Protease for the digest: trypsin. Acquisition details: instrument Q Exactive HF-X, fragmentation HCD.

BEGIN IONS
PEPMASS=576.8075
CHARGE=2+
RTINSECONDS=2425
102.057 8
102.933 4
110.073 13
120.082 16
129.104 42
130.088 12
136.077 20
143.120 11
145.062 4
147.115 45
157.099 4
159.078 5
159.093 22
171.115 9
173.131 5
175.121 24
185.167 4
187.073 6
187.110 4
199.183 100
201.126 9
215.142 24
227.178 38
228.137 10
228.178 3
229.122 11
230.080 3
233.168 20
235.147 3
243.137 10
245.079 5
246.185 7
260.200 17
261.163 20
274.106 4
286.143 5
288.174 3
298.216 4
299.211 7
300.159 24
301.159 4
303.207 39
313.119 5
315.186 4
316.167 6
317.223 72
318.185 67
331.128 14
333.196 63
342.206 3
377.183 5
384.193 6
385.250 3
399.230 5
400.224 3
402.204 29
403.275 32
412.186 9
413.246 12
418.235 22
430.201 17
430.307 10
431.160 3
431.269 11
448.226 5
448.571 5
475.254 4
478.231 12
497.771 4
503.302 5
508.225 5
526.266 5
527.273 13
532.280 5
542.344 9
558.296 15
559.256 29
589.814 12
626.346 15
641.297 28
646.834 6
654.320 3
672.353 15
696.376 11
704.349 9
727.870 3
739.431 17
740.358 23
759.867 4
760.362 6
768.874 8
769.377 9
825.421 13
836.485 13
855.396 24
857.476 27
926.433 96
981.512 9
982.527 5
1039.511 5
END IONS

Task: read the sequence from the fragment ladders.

A neutral mass of 1151.600 Da follows from the precursor at m/z 576.8075 with charge 2+.

From a start of water plus a proton (19.018), the y ions read from the C-terminal end:
y1 175.121: +156.103 = R
y3 377.183: +202.062 = possibly A + M, or C + V, or D + S
y4 478.231: +101.048 = T
y5 641.297: +163.066 = Y
y7 855.396: +214.099 = possibly D + V
y8 926.433: +71.037 = A
y9 1039.511: +113.078 = L/I
Taking the last y ion from MH+ leaves 113.10 = L/I

b ions in order from the N-terminus, measured from a proton (1.007):
b2 227.178: +226.171 = a gap consistent with L/I + L/I
b3 298.216: +71.038 = A
b4 413.246: +115.030 = D

The complement of y 641.297 lies 99.07 from b 413.246: V

These singly charged ions give only part of the sequence: LLADVYT{202.062}R. I and L are not distinguished.

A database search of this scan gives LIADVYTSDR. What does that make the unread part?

202.062 Da is SD, whose residues add up to 202.059.
Calculated mass 1151.582 Da; observed 1151.600 Da.

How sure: high
Explained peaks: a2 (199.183) | y8 (926.433) | b2 (227.178) | y5 (641.297) | internal IAD (300.159) | y7 (855.396) | y1 (175.121) | immonium Y (136.077) | y4 (478.231) | b4 (413.246) | internal ADV (286.143) | y9 (1039.511) | internal IADV (399.230) | y3 (377.183) | b3 (298.216) | a4 (385.250)
Likely co-fragmented peptide: DGTGELVYEPSGHEPHVIAGSR, charge 4, m/z 577.54; its peaks: b3 (274.106) | b4 (331.128) | y5 (503.302) | y7 (739.431) | y8 (836.485)